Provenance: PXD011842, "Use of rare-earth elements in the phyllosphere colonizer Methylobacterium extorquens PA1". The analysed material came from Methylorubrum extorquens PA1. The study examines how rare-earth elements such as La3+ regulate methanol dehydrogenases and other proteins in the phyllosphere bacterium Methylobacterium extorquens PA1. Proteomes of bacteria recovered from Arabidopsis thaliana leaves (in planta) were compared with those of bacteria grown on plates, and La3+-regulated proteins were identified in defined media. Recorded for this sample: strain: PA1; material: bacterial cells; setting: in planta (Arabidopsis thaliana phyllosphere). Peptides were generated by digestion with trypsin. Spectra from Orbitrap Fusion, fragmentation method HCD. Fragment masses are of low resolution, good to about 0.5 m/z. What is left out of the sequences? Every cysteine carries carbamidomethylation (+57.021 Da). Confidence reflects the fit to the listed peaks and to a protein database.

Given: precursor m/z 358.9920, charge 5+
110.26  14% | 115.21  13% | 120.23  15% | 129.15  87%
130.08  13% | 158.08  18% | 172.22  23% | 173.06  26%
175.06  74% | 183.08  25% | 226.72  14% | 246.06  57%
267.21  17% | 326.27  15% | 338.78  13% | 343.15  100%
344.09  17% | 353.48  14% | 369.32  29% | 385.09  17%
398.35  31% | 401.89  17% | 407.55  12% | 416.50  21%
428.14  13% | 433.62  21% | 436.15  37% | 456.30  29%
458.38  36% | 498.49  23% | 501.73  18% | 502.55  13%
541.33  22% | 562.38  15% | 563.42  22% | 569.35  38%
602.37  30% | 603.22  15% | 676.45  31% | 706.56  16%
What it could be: {"LRDAIHCEKPIDPAR": 0.99}
PTMs: only the fixed ones
Calculated monoisotopic mass: 1789.9257 Da
Backbone bonds with an ion: 10 of 14
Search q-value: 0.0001
Protein: Response regulator (BK022_14300, A0A1S1P890)
Measured neutral mass: 1789.924 Da
Residues whose order the peaks leave open: L1-D3, H6-C7, P10-I11
Annotated peaks:
* 110.26 = imm(H)
* 158.08 = y1-NH3+
* 172.22 = y3++
* 175.06 = y1+
* 246.06 = y2+
* 343.15 = y3+
* 385.09 = b3+
* 433.62 = b7++
* 456.30 = b4+
* 458.38 = y4+
* 498.49 = b8++
* 541.33 = a5+
* 562.38 = b9++
* 569.35 = b5+